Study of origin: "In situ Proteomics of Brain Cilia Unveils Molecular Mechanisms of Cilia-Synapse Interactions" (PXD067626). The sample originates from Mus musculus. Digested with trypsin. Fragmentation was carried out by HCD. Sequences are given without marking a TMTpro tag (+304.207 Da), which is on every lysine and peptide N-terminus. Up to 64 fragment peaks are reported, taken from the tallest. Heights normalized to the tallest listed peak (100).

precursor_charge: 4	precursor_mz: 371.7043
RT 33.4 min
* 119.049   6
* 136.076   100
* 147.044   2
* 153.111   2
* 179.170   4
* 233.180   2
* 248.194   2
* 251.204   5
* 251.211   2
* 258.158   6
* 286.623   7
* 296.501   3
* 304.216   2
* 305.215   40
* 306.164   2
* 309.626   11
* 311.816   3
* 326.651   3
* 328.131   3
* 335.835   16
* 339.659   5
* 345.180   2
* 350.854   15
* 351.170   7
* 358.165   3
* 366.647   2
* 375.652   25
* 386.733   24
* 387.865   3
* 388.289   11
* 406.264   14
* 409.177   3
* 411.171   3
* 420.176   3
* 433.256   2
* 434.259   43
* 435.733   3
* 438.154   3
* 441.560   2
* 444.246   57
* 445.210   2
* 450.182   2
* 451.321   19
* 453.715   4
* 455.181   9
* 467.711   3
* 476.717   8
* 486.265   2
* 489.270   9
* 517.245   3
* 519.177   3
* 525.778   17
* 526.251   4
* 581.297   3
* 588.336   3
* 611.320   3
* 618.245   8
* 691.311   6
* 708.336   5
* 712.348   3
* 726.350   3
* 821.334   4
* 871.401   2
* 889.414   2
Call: unidentified
Measured neutral mass: 1482.788 Da